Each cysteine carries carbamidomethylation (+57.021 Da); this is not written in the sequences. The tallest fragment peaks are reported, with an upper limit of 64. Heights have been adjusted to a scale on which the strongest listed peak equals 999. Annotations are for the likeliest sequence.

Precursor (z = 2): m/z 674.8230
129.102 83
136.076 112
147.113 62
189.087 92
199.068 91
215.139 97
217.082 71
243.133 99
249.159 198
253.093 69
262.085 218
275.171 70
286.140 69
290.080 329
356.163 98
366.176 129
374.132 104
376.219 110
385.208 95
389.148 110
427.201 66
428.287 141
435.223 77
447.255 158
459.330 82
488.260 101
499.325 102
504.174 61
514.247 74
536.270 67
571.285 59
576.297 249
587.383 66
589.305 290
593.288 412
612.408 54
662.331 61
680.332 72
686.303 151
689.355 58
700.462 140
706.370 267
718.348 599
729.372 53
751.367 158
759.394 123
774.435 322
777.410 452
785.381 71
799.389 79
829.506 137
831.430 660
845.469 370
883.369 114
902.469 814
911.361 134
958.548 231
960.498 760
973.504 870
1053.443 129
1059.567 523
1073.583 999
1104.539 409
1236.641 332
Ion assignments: 147.113 is y1 +K, 275.171 is y3 +AG, 376.219 is y4 +T, 447.255 is y5 +A, 576.297 is y6 +E, 774.435 is y8 +VV, 845.469 is y9 +A, 960.498 is y10 +D, 1059.567 is y11 +V, 290.080 is b2 +CE, 389.148 is b3 +V, 504.174 is b4 +D, 129.102 is y1-H2O, 262.085 is a2, 286.140 is int. VDA, 385.208 is int. VDAV
Peptide matches:
- CEVDAVVEATAGK: 99%
Chemical formula: C55H93N15O22S
Share of listed intensity explained: 27%
Bonds covered: 9 of 12
Source protein: Eukaryotic translation initiation factor 3 subunit 7 (PPAR00522_LOCUS16816, A0A7S0YMD9)
Location: 357-369
Measured neutral mass: 1347.631 Da
Order taken from the database: C1-E2, A11-G12

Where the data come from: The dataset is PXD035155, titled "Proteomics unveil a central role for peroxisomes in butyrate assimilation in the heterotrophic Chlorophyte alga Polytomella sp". The sample was prepared from Polytomella sp. SAG 198.80. Total cell proteins stacked in 12% SDS-PAGE, in-gel trypsin digestion; nanoLC-MS/MS on Ultimate 3000 RSLCnano with C18 column (80 min gradient) and Q Exactive HF; label-free MS1 quantification. Conditions of this sample: strain: SAG 198.80; material: cells; medium: HBP medium with butyrate (1 gC/L); time: exponential growth phase. Digestion was done with trypsin. MS/MS acquired on Q Exactive HF.